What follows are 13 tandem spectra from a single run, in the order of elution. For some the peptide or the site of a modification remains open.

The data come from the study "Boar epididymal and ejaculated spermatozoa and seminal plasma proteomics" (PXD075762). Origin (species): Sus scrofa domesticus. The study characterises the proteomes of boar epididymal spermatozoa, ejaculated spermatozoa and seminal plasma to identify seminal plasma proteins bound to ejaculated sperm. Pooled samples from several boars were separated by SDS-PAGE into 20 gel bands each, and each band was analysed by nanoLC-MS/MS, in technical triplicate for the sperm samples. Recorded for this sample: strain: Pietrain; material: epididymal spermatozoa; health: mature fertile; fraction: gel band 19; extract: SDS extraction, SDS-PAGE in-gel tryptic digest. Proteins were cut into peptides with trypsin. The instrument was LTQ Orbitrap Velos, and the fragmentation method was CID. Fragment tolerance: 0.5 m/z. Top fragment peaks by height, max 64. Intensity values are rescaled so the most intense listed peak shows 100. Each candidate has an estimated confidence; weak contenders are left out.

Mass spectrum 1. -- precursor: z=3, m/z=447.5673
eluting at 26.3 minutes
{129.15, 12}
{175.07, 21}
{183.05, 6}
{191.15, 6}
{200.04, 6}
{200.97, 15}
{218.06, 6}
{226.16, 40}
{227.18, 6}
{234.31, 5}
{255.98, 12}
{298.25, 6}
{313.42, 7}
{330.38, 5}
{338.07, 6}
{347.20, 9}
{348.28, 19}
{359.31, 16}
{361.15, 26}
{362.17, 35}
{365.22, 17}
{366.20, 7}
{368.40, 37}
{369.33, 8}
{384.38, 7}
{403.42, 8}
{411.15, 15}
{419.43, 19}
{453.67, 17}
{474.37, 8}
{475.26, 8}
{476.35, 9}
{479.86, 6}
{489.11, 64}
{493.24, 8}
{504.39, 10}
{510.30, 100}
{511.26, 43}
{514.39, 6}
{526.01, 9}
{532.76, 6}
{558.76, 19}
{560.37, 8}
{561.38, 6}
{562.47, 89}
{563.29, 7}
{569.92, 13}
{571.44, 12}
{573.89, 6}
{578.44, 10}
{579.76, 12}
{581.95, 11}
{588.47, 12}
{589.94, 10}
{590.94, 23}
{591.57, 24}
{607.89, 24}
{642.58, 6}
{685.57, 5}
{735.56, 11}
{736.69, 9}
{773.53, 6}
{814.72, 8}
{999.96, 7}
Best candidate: C[Carbamidomethyl]GFAGLPKPTHR - 0.99
Molecular formula: C59H93N19O15S
Monoisotopic mass: 1339.6819 Da
Neutral mass: 1339.680 Da
Peak labels: 175.07 y(1) | 200.04 b(2)-H2O | 218.06 b(2) | 255.98 y(4) 2+ | 347.20 b(3)-H2O | 359.31 y(6)-H2O 2+ | 365.22 b(3) | 368.40 y(6) 2+ | 453.67 y(8) 2+ | 479.86 y(9)-H2O 2+ | 489.11 y(9) 2+ | 493.24 b(5) | 510.30 y(4) | 511.26 y(4) 13C | 562.47 y(10) 2+ | 581.95 y(11)-H2O 2+ | 590.94 y(11) 2+ | 735.56 y(6)

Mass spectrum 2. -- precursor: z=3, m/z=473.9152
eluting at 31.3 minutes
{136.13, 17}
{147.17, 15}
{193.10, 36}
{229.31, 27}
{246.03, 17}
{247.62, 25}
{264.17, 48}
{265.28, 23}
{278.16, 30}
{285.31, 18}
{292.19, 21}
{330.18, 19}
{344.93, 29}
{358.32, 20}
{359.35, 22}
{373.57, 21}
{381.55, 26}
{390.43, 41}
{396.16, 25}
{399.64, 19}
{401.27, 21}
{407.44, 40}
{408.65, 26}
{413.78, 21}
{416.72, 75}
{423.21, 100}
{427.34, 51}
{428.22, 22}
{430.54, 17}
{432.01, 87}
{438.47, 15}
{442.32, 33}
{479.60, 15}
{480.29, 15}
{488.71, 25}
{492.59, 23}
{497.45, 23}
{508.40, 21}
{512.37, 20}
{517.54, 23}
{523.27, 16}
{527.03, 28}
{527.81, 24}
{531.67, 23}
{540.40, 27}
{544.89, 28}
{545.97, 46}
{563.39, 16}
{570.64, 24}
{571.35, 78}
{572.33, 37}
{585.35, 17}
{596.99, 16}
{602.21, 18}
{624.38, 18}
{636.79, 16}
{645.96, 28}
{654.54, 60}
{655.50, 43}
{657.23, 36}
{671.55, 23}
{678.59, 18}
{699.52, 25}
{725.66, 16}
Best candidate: no confident match
Neutral mass: 1418.724 Da

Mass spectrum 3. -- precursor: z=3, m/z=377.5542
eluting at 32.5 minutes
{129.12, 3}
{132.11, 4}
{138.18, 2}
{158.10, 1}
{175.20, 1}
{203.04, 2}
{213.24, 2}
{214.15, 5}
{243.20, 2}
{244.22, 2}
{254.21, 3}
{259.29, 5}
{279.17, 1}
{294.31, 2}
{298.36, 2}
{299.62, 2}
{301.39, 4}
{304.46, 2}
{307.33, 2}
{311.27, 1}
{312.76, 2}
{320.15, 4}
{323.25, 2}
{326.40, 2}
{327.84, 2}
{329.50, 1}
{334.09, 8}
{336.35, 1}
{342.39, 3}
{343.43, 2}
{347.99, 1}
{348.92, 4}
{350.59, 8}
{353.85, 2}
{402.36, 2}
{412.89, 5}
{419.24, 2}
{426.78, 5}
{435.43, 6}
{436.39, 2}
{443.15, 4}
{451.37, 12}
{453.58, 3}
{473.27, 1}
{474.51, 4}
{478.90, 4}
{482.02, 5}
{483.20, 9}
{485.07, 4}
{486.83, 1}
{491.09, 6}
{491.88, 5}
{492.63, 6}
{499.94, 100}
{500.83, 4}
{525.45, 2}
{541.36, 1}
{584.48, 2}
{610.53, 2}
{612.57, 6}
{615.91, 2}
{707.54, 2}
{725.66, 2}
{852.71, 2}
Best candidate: no peptide assigned
Neutral mass: 1129.641 Da

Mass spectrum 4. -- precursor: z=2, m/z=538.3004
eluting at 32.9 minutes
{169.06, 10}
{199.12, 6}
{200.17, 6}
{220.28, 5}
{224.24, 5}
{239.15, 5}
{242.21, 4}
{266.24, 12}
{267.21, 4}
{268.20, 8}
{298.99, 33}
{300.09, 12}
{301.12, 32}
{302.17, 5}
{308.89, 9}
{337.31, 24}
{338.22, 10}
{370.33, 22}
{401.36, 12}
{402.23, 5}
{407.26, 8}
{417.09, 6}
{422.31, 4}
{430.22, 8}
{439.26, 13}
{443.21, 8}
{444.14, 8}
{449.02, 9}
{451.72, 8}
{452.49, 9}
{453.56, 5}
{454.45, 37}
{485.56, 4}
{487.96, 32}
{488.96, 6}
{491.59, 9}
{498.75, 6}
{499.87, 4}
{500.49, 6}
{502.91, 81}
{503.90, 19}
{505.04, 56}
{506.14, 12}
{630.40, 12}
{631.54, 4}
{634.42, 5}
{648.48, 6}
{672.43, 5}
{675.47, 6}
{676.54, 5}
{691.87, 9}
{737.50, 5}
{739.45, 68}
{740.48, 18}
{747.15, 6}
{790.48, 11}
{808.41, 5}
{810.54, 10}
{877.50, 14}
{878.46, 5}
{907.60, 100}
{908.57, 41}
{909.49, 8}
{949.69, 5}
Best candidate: APPAPQLPER - 0.95
Molecular formula: C48H78N14O14
Monoisotopic mass: 1074.5822 Da
Neutral mass: 1074.586 Da
Peak labels: 169.06 b(2) | 266.24 b(3) | 337.31 b(4) | 370.33 y(6) 2+ | 401.36 y(3) | 454.45 y(8) 2+ | 502.91 y(9) 2+ | 675.47 b(7) | 739.45 y(6) | 740.48 y(6) 13C | 810.54 y(7) | 907.60 y(8) | 908.57 y(8) 13C

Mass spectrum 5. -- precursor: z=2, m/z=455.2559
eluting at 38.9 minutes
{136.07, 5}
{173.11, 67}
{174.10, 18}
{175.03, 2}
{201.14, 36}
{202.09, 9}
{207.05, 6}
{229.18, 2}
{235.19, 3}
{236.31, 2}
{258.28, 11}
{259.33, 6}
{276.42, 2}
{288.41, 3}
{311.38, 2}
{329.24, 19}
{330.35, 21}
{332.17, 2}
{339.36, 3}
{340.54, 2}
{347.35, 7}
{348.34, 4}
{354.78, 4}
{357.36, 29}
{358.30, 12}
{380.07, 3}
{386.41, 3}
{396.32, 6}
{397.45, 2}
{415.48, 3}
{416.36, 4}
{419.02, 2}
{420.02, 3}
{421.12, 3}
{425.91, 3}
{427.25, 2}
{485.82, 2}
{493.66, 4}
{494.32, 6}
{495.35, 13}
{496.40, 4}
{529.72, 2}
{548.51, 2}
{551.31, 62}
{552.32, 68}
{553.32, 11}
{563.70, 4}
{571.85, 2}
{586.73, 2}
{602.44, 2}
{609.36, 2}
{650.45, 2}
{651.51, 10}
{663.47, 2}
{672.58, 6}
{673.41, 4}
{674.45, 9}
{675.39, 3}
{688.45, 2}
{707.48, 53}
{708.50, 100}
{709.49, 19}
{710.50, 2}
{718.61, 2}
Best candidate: no confident match
Neutral mass: 908.497 Da

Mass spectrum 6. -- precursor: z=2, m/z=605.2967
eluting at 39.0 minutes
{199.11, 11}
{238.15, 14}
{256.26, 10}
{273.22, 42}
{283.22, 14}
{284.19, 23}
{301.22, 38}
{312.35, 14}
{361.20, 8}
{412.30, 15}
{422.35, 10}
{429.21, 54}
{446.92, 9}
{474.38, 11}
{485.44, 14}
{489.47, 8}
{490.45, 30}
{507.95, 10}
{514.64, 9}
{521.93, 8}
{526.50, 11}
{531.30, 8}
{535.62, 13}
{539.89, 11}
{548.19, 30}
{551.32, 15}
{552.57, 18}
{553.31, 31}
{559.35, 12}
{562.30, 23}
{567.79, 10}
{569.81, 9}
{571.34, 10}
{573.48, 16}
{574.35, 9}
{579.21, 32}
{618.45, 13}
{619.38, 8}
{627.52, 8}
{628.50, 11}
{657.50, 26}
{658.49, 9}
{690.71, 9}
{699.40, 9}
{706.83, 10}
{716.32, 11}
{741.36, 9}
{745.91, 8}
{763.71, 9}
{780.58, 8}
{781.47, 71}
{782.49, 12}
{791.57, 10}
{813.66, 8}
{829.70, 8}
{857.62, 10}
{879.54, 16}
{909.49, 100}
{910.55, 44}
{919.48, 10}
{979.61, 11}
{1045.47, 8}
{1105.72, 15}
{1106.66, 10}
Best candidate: NWQYQETIK - 0.90
Molecular formula: C55H80N14O17
Monoisotopic mass: 1208.5826 Da
Neutral mass: 1208.579 Da
Peak labels: 273.22 a(2) | 283.22 b(2)-H2O | 284.19 b(2)-NH3 | 301.22 b(2) | 361.20 y(3) | 412.30 b(3)-NH3 | 429.21 b(3) | 490.45 y(4) | 548.19 y(8) 2+ | 618.45 y(5) | 781.47 y(6) | 782.49 y(6) 13C | 909.49 y(7) | 910.55 y(7) 13C | 1045.47 b(8)-H2O

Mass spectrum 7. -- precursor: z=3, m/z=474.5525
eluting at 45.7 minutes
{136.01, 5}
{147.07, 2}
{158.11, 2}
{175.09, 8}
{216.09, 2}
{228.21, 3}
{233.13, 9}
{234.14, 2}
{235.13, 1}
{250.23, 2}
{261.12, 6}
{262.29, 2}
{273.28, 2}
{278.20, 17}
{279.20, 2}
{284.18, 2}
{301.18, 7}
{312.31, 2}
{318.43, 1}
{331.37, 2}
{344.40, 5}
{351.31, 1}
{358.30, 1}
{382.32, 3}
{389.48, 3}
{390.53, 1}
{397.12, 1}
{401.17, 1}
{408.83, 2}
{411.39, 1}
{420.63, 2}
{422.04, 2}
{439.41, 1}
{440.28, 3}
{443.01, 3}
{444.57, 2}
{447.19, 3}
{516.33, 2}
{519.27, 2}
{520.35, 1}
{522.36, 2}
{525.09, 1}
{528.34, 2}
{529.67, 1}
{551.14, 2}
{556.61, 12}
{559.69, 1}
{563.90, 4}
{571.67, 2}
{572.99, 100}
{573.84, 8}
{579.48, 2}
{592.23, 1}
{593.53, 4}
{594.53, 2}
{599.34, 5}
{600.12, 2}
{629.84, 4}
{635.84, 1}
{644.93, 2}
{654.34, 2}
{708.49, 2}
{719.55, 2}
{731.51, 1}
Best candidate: no reliable match
Neutral mass: 1420.636 Da

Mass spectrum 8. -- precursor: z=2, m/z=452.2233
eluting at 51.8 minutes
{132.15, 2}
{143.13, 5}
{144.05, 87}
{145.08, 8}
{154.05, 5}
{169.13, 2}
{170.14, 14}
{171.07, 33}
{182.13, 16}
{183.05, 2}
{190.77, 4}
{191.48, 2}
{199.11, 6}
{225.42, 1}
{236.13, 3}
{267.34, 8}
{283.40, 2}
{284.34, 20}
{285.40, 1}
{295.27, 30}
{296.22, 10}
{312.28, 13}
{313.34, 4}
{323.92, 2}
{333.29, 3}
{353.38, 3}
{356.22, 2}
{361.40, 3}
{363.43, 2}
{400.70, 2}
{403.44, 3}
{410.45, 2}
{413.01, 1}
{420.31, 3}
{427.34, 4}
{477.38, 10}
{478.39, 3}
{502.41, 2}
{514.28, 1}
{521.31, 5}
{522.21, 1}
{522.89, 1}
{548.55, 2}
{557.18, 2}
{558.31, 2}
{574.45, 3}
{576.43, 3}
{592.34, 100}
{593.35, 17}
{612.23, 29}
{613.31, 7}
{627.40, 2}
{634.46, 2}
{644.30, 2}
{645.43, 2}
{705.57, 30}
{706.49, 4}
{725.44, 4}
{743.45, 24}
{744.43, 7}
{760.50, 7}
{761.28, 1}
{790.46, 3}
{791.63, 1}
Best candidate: none found
Neutral mass: 902.432 Da

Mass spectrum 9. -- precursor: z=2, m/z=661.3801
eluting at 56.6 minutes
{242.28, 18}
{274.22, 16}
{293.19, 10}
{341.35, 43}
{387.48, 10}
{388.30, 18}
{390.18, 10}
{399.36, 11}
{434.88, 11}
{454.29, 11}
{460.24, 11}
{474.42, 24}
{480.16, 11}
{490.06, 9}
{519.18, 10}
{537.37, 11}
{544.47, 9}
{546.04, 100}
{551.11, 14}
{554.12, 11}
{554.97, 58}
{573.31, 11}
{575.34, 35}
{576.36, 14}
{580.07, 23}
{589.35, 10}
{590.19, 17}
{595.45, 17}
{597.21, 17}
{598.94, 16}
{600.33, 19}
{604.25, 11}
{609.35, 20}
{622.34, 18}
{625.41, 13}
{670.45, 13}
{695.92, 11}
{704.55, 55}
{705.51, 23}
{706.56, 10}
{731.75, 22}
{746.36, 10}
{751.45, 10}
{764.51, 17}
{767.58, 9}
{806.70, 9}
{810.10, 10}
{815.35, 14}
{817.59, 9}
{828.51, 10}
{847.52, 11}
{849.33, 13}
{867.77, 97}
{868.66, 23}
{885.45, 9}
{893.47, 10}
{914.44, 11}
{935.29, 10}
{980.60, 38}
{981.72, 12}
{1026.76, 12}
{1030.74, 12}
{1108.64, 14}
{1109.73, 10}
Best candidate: no reliable match
Neutral mass: 1320.746 Da

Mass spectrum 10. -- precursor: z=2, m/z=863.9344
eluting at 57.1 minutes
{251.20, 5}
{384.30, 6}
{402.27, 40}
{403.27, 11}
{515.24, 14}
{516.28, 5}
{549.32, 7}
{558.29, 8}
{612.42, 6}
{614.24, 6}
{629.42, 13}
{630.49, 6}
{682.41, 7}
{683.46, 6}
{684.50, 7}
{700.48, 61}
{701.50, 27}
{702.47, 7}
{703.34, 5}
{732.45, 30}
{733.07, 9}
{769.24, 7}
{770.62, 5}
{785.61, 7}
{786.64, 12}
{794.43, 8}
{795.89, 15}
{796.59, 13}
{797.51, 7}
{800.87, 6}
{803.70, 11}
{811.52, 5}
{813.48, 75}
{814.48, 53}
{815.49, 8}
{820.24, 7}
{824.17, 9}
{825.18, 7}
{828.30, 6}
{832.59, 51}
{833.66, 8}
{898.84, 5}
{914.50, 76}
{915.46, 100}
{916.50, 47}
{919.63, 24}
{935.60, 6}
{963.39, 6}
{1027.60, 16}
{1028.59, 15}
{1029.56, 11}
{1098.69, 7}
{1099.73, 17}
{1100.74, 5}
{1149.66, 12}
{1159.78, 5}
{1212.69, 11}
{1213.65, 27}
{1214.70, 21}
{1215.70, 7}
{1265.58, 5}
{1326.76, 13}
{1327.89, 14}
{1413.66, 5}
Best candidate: TYHINAIPTFQM[Oxidation]FK - 0.90
Molecular formula: C81H119N19O21S
Monoisotopic mass: 1725.8549 Da
Neutral mass: 1725.854 Da
Peak labels: 384.30 b(3)-H2O | 402.27 b(3) | 403.27 b(3) 13C | 515.24 b(4) | 516.28 b(4) 13C | 612.42 b(5)-NH3 | 629.42 b(5) | 630.49 b(5) 13C | 682.41 b(6)-H2O | 700.48 b(6) | 701.50 b(6) 13C | 813.48 b(7) | 914.50 y(7) | 1027.60 y(8) | 1098.69 y(9) | 1212.69 y(10)

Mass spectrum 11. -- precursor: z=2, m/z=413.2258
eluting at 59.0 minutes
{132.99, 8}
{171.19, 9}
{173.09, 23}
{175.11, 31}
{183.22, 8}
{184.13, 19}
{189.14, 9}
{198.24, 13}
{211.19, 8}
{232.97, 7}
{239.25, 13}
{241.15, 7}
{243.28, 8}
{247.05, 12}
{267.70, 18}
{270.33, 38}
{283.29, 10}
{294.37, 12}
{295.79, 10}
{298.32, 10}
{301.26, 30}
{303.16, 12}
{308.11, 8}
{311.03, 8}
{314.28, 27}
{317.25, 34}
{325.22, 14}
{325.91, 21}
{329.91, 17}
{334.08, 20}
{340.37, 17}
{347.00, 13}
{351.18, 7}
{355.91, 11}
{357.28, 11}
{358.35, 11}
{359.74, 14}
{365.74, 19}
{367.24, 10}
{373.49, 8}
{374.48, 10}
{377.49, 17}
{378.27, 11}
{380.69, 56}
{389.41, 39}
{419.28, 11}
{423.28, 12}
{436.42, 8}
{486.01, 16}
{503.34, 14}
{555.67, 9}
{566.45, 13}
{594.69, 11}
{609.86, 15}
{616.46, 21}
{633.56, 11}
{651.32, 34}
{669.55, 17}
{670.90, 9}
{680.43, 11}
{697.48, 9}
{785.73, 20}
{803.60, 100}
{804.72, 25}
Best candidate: not identified
Neutral mass: 824.437 Da

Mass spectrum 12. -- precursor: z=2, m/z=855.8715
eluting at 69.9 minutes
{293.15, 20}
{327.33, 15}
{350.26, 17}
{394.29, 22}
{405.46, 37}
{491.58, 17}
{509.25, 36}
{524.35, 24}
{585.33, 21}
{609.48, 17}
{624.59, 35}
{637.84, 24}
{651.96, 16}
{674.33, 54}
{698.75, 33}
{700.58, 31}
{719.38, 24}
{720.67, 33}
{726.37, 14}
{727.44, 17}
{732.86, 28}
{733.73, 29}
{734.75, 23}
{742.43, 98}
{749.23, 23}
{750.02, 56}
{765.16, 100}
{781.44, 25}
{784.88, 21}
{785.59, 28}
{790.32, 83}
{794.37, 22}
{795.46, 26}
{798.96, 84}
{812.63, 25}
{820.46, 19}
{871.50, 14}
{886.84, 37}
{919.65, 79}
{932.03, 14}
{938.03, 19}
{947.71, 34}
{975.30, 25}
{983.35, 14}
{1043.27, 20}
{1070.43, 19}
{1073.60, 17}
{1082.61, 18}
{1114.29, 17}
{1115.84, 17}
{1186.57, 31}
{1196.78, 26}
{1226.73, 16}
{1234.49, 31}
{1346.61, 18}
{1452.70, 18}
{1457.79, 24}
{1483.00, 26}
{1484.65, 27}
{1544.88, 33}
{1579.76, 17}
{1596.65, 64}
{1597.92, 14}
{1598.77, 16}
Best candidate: no peptide assigned
Neutral mass: 1709.728 Da

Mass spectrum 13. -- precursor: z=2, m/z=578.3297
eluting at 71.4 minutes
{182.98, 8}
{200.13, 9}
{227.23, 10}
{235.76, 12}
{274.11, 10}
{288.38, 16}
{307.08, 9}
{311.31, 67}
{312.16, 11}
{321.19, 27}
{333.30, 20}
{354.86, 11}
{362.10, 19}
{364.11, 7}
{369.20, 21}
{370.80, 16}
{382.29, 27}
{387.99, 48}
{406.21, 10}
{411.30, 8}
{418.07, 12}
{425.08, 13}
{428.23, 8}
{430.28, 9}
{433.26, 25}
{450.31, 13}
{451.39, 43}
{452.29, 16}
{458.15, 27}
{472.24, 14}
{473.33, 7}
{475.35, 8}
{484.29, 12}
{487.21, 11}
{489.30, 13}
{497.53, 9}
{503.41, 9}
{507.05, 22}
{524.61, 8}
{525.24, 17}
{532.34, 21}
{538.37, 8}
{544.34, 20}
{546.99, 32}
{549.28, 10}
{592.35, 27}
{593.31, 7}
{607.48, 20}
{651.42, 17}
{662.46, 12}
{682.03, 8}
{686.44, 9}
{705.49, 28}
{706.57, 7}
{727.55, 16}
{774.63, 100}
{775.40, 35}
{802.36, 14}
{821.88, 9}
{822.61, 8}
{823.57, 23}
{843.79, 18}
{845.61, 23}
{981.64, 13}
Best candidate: [Gln->pyro-Glu]-QAQAPIIYLR - 0.99
Molecular formula: C54H86N14O14
Monoisotopic mass: 1154.6448 Da
Neutral mass: 1154.645 Da
Peak labels: 182.98 b(2) | 288.38 y(2) | 311.31 b(3) | 382.29 b(4) | 387.99 y(6) 2+ | 451.39 y(3) | 452.29 y(3) 13C | 592.35 b(6) | 593.31 b(6) 13C | 705.49 b(7) | 706.57 b(7) 13C | 774.63 y(6) | 845.61 y(7) | 981.64 b(9)